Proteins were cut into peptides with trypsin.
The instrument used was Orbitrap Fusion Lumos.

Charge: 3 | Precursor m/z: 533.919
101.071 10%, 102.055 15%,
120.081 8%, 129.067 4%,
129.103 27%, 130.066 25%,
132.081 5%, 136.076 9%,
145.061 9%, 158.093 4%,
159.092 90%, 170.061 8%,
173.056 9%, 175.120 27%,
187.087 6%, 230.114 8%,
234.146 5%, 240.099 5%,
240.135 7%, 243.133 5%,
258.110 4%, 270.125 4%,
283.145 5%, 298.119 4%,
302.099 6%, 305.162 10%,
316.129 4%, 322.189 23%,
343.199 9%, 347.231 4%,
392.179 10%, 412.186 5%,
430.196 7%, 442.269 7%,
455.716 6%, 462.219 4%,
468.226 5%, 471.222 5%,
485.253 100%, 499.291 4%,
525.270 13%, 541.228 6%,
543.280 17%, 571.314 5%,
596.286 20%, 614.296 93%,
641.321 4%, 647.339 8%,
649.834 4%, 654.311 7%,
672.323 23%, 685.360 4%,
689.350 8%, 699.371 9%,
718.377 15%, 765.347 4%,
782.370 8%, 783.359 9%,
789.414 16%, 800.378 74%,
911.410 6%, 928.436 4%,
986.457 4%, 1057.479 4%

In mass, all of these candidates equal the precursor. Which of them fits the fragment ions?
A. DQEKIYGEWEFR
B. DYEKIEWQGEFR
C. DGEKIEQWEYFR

C = DGEKIEQWEYFR.

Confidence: 99%
Annotated peaks: imm(Q) (101.071); imm(E) (102.055); imm(F) (120.081); imm(Y) (136.076); a2 (145.061); y1-NH3 (158.093); imm(W) (159.092); b2 (173.056); y1 (175.120); internal EQ-H2O (240.099); y3(2+) (243.133); internal EQ (258.110); internal WE-H2O (298.119); b3 (302.099); y2-NH3 (305.162); internal WE (316.129); y2 (322.189); b7-NH3(2+) (392.179); b4-H2O (412.186); b4 (430.196); y6-H2O(2+) (455.716); y3-NH3 (468.226); y3 (485.253); internal KIEQ (499.291); b5-H2O (525.270); b5 (543.280); y4-H2O (596.286); y4 (614.296); y9-NH3(2+) (641.321); y9(2+) (649.834); b6-H2O (654.311); b6 (672.323); b7-H2O (782.370); b7-NH3 (783.359); b7 (800.378); y6-NH3 (911.410); y6 (928.436); b8 (986.457); y7 (1057.479)
Further peaks fit a co-eluting peptide: TQLVEQIAANADISK [z=3] - b2 (230.114); y2 (234.146); b3 (343.199); y3 (347.231); b4 (442.269); b5 (571.314); y6 (647.339); b6 (699.371); y7 (718.377); y8 (789.414)